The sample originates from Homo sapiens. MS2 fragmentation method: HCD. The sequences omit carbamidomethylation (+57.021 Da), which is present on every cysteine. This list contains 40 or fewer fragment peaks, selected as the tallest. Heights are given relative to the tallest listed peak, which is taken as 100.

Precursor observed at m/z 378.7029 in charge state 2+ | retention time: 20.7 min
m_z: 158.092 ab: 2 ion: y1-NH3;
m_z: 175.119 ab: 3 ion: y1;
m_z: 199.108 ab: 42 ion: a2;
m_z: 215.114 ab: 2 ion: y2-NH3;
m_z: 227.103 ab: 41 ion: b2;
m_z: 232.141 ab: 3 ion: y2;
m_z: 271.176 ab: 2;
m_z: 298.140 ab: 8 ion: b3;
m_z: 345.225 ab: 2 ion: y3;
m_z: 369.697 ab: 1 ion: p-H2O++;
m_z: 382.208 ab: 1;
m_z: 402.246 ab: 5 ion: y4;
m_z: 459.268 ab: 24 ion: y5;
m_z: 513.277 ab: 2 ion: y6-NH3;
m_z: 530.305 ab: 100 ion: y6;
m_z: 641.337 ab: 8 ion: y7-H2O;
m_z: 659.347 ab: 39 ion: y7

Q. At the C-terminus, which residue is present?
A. Arginine, written R.

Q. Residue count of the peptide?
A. 8 residues long.

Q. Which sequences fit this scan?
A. PEAGGIGR
Chance of being right: 99%

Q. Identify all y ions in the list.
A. y1, y2, y3, y4, y5, y6 and y7.

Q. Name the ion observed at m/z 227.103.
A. The ion observed at m/z 227.103 is b2. It represents the first 2 residues (PE), charge 1+.